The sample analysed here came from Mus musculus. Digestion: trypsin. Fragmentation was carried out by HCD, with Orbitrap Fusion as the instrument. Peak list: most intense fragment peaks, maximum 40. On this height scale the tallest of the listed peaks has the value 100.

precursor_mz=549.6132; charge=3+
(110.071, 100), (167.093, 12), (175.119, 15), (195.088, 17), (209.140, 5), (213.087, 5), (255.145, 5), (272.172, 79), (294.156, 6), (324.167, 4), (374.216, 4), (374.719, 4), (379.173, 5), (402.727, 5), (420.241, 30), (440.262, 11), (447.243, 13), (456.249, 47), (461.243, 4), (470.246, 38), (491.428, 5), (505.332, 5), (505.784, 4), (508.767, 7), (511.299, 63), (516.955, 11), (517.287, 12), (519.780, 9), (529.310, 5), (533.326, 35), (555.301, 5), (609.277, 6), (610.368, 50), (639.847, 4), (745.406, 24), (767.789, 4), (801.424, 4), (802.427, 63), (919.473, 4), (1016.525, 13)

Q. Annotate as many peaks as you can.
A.
- 175.119: y1+ +R
- 272.172: y2+ +P
- 609.277: y5+ +AVS[Phospho]
- 420.241: b1+ +[TMTpro]-D
- 533.326: b2+ +L
- 745.406: b4+ +PD
- 802.427: b5+ +G
- 470.246: b6++ +H
- 519.780: b7++ +V
- 555.301: b8++ +A
- 255.145: y2-NH3+
- 440.262: y4-H3PO4+
- 511.299: y5-H3PO4+
- 610.368: y6-H3PO4+
- 374.216: y7-H3PO4++
- 402.727: y8-H3PO4++
- 919.473: y9-H3PO4+
- 1016.525: y10-H3PO4+
- 508.767: y10-H3PO4++
- 461.243: b6-H2O++
- 505.332: a2+
- 516.955: parent-H3PO4+++
- 167.093: int. GH-CO
- 195.088: int. GH
- 213.087: int. PD
- 294.156: int. GHV
- 110.071: immonium H
- 517.287: parent-H3PO4+++ 13C

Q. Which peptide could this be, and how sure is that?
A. [TMTpro]-DLPDGHVAVS[Phospho]PR 99%